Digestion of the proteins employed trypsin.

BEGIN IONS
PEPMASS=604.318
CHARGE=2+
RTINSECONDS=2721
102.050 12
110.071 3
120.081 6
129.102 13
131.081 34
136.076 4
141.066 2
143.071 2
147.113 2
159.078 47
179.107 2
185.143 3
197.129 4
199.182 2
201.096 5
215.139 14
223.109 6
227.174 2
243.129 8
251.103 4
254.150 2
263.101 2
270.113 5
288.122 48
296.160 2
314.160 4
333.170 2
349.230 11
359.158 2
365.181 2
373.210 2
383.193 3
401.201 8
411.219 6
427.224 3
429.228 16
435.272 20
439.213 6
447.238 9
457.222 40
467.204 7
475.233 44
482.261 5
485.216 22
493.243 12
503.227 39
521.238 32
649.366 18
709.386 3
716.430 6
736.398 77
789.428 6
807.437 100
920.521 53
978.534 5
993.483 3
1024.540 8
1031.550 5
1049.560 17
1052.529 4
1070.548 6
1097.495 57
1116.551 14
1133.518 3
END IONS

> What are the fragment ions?
435.272,y3 +FLR
649.366,y5 +VD
736.398,y6 +S
807.437,y7 +A
920.521,y8 +L
1049.560,y9 +E
159.078,b2 +SA
288.122,b3 +E
401.201,b4 +L
789.428,y7-H2O
1031.550,y9-H2O
141.066,b2-H2O
270.113,b3-H2O
383.193,b4-H2O
131.081,a2
373.210,a4
263.101,int(DF)
120.081,imm. F

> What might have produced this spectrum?
#1 SAELASVDFLR	99%